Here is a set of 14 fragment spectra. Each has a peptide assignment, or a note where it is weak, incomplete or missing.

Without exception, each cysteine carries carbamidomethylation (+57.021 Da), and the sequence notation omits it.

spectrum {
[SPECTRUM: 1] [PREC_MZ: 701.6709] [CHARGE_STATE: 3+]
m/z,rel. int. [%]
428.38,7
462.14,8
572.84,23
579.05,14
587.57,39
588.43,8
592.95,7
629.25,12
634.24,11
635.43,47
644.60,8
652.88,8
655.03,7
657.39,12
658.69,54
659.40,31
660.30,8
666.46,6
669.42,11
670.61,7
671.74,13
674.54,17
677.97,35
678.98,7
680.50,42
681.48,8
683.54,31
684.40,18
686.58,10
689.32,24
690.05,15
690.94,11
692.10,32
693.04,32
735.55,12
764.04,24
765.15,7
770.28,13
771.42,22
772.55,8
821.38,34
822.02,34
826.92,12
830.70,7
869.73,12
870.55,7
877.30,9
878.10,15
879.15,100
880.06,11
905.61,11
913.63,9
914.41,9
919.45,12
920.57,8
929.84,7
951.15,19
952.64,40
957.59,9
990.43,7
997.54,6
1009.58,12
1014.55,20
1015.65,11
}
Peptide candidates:
* AGAM(ox)DN(deam)GDGIAVGWLGHAVFK	0.98
Mods: oxidation on M4 and deamidation on N6
Molecular formula: C93H139N25O29S
Labelled peaks: 771.42 is y7 | 957.59 is y8 | 1014.55 is y9 | 592.95 is y11(2+) | 677.97 is y13(2+) | 735.55 is y14(2+) | 764.04 is y15(2+) | 821.38 is y16(2+) | 879.15 is y17(2+) | 952.64 is y18(2+) | 635.43 is y18(3+) | 659.40 is y19(3+) | 462.14 is b5 | 634.24 is b7 | 919.45 is b10 | 990.43 is b11 | 905.61 is b19(2+) | 997.54 is y9-NH3 | 772.55 is y7 13C | 920.57 is b10 13C | 1015.65 is y9 13C

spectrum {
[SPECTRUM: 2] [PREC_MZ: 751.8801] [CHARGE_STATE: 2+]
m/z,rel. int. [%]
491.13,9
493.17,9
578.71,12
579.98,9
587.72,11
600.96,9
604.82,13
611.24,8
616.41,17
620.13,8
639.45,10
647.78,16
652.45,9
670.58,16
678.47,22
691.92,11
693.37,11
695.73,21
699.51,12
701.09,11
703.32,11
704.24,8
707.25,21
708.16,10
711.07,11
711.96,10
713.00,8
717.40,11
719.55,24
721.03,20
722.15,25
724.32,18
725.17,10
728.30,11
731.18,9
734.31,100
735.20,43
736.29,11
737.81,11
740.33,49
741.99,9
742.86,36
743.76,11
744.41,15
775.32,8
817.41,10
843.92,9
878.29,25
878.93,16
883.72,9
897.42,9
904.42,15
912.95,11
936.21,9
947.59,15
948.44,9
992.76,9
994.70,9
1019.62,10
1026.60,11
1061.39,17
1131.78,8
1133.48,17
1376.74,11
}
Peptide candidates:
* AGAGINADIVETQDK via the M+1 peak	0.60
* other	0.40
Labelled peaks: 620.13 is y5 | 719.55 is y6 | 947.59 is y8 | 670.58 is b8 | 994.70 is b11-NH3 | 742.86 is p-H2O(2+) | 948.44 is y8 13C

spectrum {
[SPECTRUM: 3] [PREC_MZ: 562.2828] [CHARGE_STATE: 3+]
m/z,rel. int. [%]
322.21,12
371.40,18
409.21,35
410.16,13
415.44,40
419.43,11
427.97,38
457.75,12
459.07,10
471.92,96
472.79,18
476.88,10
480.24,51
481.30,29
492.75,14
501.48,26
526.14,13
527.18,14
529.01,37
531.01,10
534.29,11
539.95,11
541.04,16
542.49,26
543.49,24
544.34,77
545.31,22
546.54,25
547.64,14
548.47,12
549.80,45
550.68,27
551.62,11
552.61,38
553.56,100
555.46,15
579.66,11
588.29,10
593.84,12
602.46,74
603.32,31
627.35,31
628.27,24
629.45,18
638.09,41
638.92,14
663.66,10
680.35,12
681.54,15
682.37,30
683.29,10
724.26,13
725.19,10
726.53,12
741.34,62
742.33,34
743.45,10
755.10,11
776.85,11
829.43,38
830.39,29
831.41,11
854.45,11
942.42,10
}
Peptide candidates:
* AHSTADVFINFASFR via the M+2 peak	0.99
Mods: none
Molecular formula: C77H111N21O22
Labelled peaks: 322.21 is y2 | 409.21 is y3 | 480.24 is y4 | 627.35 is y5 | 741.34 is y6 | 854.45 is y7 | 427.97 is y7(2+) | 501.48 is y8(2+) | 682.37 is b7 | 829.43 is b8 | 415.44 is b8(2+) | 942.42 is b9 | 471.92 is b9(2+) | 529.01 is b10(2+) | 602.46 is b11(2+) | 638.09 is b12(2+) | 681.54 is b13(2+) | 755.10 is b14(2+) | 410.16 is y3 13C | 683.29 is b7 13C | 742.33 is y6 13C

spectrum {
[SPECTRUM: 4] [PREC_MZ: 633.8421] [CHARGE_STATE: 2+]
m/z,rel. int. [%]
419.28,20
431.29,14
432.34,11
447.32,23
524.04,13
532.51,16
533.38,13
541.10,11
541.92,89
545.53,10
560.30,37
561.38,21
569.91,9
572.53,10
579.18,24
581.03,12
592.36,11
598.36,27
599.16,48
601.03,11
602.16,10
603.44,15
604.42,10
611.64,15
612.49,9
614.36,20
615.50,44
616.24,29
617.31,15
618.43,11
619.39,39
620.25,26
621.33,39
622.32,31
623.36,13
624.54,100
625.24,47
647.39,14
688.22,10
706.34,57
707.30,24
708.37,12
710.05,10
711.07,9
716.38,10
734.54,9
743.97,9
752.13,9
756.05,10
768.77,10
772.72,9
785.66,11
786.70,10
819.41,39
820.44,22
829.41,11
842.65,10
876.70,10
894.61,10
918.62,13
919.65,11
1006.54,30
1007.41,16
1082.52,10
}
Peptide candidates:
* ALYVLSSIDER via the M+1 peak	0.99
Mods: none
Molecular formula: C56H92N14O19
Labelled peaks: 419.28 is y3 | 619.39 is y5 | 706.34 is y6 | 819.41 is y7 | 918.62 is y8 | 447.32 is b4 | 560.30 is b5 | 647.39 is b6 | 734.54 is b7 | 624.54 is p-H2O(2+) | 707.30 is y6 13C | 820.44 is y7 13C

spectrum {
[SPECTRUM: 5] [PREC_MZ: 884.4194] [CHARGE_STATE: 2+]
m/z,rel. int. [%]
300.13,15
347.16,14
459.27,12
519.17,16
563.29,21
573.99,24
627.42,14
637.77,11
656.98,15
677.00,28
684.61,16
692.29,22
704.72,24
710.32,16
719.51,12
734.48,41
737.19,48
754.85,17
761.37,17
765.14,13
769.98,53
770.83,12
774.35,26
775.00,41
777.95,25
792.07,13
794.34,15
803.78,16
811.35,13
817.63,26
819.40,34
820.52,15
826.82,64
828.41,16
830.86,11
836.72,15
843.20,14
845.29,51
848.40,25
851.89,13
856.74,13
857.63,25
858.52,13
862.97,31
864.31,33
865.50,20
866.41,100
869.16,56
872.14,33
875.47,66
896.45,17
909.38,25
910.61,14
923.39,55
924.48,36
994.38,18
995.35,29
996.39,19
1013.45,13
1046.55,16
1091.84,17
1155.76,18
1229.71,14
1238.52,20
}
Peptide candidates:
* DLADDDKASVSSSEVTK via the M+1 peak	0.99
Mods: none
Molecular formula: C71H119N19O33
Labelled peaks: 347.16 is y3 | 563.29 is y5 | 737.19 is y7 | 923.39 is y9 | 994.38 is y10 | 677.00 is y13(2+) | 734.48 is y14(2+) | 769.98 is y15(2+) | 826.82 is y16(2+) | 300.13 is b3 | 459.27 is y4-NH3 | 1013.45 is b10-NH3 | 924.48 is y9 13C

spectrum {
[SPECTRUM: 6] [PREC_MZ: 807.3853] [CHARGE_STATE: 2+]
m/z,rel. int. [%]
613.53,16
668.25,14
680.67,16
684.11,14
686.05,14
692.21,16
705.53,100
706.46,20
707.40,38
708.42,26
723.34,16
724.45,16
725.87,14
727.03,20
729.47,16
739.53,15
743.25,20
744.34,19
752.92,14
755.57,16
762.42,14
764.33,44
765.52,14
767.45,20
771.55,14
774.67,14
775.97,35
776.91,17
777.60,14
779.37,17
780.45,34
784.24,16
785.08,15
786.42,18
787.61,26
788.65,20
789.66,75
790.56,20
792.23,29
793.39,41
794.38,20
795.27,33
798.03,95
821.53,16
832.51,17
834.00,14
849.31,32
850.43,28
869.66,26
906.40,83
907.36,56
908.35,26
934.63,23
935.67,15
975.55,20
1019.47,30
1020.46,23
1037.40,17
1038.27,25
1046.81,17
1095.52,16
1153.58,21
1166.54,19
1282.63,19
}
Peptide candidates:
* FIADFLGGSSDAGAER via the M+1 peak	0.75
* other	0.25
Labelled peaks: 792.23 is y8 | 849.31 is y9 | 906.40 is y10 | 1019.47 is y11 | 1166.54 is y12 | 707.40 is b6 | 764.33 is b7 | 798.03 is p-H2O(2+) | 765.52 is b7 13C | 907.36 is y10 13C | 1020.46 is y11 13C

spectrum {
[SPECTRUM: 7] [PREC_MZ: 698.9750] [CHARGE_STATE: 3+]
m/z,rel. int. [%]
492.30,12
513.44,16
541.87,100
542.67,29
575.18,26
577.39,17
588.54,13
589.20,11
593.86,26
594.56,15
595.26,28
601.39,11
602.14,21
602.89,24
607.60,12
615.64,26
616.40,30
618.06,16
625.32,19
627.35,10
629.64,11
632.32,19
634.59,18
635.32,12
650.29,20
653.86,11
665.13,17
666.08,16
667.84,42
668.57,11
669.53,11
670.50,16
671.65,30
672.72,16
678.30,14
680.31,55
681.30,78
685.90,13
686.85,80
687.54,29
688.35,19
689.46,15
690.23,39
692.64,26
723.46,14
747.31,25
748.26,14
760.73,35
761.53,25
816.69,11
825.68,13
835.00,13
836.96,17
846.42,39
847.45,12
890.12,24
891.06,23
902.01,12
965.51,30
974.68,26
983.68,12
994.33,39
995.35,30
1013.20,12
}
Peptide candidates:
* EGEEEWHDVHVDEVQEK via the M+1 peak	0.99
Mods: none
Molecular formula: C89H128N24O35
Labelled peaks: 632.32 is y5 | 747.31 is y6 | 846.42 is y7 | 492.30 is y8(2+) | 541.87 is y9(2+) | 667.84 is y11(2+) | 760.73 is y12(2+) | 825.68 is y13(2+) | 890.12 is y14(2+) | 748.26 is y6 13C | 847.45 is y7 13C

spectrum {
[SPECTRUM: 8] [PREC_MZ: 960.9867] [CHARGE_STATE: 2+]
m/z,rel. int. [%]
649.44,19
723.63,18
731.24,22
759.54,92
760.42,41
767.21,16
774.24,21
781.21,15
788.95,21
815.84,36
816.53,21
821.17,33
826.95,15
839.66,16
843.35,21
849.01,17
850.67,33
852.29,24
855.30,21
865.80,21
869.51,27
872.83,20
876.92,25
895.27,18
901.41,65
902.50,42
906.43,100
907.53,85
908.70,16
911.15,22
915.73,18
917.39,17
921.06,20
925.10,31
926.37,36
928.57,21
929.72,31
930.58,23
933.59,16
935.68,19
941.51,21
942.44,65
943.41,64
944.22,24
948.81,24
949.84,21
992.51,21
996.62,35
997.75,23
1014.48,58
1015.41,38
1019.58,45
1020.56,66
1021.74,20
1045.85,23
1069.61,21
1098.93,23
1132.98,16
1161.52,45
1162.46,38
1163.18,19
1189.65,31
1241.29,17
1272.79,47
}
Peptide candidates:
* DEEVEEGIIFPSISSIR via the M+1 peak	0.90
Mods: none
Molecular formula: C84H134N20O31
Labelled peaks: 759.54 is y7 | 906.43 is y8 | 1019.58 is y9 | 1189.65 is y11 | 731.24 is b6 | 901.41 is b8 | 1014.48 is b9 | 1161.52 is b10 | 760.42 is y7 13C | 902.50 is b8 13C | 1015.41 is b9 13C | 1162.46 is b10 13C

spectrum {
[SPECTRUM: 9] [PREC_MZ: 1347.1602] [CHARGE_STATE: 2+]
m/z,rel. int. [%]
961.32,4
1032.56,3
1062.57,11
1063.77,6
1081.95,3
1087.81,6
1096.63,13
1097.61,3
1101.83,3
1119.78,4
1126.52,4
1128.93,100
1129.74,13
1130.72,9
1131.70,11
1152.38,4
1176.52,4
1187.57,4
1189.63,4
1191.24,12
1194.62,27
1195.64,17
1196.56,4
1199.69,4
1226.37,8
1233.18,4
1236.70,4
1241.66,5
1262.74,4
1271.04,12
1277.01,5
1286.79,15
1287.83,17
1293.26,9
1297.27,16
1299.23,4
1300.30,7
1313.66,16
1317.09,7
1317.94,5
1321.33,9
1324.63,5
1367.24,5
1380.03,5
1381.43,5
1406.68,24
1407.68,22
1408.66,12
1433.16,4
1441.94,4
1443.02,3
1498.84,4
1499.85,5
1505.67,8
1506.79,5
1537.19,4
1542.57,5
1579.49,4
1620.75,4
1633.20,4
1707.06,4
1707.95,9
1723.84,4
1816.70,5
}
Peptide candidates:
* SSYVPPEILSNVPDPGAM(ox)AAATWFR via the M+1 peak	0.80
* other	0.20
Labelled peaks: 1194.62 is y11 | 1406.68 is y13 | 1505.67 is y14 | 1128.93 is y21(2+) | 1187.57 is b11 | 1286.79 is b12 | 1498.84 is b14 | 1723.84 is b17 | 1176.52 is y11-H2O | 1195.64 is y11 13C | 1407.68 is y13 13C | 1506.79 is y14 13C

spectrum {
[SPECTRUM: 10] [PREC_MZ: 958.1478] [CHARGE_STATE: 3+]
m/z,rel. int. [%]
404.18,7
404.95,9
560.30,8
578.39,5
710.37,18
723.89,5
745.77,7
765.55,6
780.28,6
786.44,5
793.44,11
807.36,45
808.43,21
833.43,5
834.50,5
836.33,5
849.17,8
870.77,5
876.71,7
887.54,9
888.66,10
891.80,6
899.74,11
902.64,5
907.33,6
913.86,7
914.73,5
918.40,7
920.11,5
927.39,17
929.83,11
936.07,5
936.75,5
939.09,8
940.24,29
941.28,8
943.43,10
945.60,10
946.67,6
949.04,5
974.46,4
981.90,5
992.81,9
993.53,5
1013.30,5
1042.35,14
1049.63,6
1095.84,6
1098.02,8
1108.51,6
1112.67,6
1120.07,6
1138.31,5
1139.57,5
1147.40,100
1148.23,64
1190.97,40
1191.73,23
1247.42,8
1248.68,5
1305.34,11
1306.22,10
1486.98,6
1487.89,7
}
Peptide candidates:
* FDDLSPIVSVTSNFDDVLVPPDHVSR via the M+2 peak	0.90
Mods: none
Molecular formula: C128H196N32O43
Labelled peaks: 710.37 is y6 | 807.36 is y7 | 404.18 is y7(2+) | 849.17 is y15(2+) | 899.74 is y16(2+) | 949.04 is y17(2+) | 992.81 is y18(2+) | 1042.35 is y19(2+) | 1147.40 is y21(2+) | 1190.97 is y22(2+) | 578.39 is b5 | 887.54 is b8 | 974.46 is b9 | 1305.34 is b24(2+) | 940.24 is y17-H2O(2+) | 808.43 is y7 13C

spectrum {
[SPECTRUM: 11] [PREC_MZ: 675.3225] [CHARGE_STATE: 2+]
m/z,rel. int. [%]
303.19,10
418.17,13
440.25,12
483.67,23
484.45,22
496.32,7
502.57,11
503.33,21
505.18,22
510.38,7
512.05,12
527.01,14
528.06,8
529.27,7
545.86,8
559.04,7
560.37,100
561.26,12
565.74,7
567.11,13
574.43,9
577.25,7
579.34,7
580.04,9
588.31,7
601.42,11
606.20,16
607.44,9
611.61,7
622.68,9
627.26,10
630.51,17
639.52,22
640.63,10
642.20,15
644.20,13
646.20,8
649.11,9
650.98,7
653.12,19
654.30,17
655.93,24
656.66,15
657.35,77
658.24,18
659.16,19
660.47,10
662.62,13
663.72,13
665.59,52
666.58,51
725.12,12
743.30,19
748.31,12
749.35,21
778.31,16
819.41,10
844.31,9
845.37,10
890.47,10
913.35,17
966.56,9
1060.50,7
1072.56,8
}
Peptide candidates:
* SELEAAAATSDQR via the M+1 peak	0.99
Mods: none
Molecular formula: C53H89N17O24
Labelled peaks: 303.19 is y2 | 418.17 is y3 | 505.18 is y4 | 606.20 is y5 | 748.31 is y7 | 819.41 is y8 | 890.47 is y9 | 510.38 is y10(2+) | 601.42 is b6 | 743.30 is b8 | 844.31 is b9 | 588.31 is y5-H2O | 512.05 is b5-H2O | 913.35 is b10-H2O | 665.59 is p-H2O(2+)

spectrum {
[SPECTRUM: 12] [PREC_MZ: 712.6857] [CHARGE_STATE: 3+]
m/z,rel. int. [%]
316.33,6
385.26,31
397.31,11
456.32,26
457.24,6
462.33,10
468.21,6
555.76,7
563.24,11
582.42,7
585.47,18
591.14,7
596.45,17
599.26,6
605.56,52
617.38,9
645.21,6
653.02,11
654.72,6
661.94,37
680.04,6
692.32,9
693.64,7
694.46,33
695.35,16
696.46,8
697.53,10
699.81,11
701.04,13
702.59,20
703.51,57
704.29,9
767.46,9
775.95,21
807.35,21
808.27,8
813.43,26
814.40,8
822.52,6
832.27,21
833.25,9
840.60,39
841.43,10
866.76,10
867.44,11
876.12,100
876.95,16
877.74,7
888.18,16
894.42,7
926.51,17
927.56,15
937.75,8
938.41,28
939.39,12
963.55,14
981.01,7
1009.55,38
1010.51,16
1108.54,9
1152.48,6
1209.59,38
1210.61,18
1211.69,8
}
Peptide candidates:
* QHNADATDEGAVIVEEAPLR via the M+1 peak	0.90
Mods: none
Molecular formula: C89H143N27O34
Labelled peaks: 385.26 is y3 | 456.32 is y4 | 585.47 is y5 | 813.43 is y7 | 926.51 is y8 | 699.81 is y13(2+) | 555.76 is b11(2+) | 1209.59 is b12 | 605.56 is b12(2+) | 661.94 is b13(2+) | 775.95 is b15(2+) | 840.60 is b16(2+) | 876.12 is b17(2+) | 981.01 is b19(2+) | 596.45 is b12-H2O(2+) | 653.02 is b13-H2O(2+) | 702.59 is b14-H2O(2+) | 457.24 is y4 13C | 814.40 is y7 13C | 1210.61 is b12 13C

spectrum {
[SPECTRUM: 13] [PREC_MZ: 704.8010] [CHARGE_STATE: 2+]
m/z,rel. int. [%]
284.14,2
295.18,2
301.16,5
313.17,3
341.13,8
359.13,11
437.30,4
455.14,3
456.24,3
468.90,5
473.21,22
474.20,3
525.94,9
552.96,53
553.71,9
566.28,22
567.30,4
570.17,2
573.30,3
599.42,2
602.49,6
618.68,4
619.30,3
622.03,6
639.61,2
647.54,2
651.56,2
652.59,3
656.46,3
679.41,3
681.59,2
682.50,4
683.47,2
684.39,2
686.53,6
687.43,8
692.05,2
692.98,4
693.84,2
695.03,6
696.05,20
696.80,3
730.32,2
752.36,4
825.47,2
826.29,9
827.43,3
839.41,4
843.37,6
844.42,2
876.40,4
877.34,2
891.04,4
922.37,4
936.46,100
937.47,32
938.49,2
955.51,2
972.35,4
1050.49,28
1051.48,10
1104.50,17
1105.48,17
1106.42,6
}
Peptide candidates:
* N(deam)GWNPCIEFDR	0.95
Mods: deamidation on N1
Molecular formula: C61H85N17O20S
Labelled peaks: 437.30 is y3 | 566.28 is y4 | 679.41 is y5 | 839.41 is y6 | 936.46 is y7 | 1050.49 is y8 | 525.94 is y8(2+) | 359.13 is b3 | 473.21 is b4 | 570.17 is b5 | 730.32 is b6 | 843.37 is b7 | 972.35 is b8 | 341.13 is b3-H2O | 455.14 is b4-H2O | 826.29 is b7-NH3 | 696.05 is p-H2O(2+) | 474.20 is b4 13C | 567.30 is y4 13C | 827.43 is b7-NH3 13C | 844.42 is b7 13C | 937.47 is y7 13C | 1051.48 is y8 13C

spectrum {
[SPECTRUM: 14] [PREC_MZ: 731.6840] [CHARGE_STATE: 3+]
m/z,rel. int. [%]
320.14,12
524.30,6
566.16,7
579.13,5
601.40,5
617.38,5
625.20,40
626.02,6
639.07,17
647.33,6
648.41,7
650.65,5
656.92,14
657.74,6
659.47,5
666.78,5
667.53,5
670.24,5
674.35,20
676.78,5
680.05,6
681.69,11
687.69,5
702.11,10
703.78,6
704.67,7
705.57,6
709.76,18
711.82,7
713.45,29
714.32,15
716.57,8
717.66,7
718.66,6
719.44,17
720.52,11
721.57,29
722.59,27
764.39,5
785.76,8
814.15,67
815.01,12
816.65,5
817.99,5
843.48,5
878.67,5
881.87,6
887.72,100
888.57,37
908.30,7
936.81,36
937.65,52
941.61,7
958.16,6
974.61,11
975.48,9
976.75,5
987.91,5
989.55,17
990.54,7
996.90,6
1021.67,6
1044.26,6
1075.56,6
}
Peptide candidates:
* DGFVM(ox)GEGAGVLVMESLEHAK via the M+1 peak	0.85
* other	0.15
Mods: oxidation on M5
Molecular formula: C94H150N24O32S2
Labelled peaks: 656.92 is y12(2+) | 785.76 is y15(2+) | 814.15 is y16(2+) | 887.72 is y17(2+) | 936.81 is y18(2+) | 674.35 is y19(3+) | 320.14 is b3 | 566.16 is b5 | 987.91 is b19(2+) | 625.20 is b13(2+) or y18(3+)

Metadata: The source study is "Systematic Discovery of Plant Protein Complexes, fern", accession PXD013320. The sample analysed here came from Ceratopteris richardii. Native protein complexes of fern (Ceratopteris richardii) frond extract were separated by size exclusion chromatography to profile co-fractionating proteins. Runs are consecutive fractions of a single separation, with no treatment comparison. Enzyme used for proteolysis: trypsin. The mass spectrometer used for acquisition was Orbitrap Fusion. Expect fragment mass errors of up to 0.5 m/z.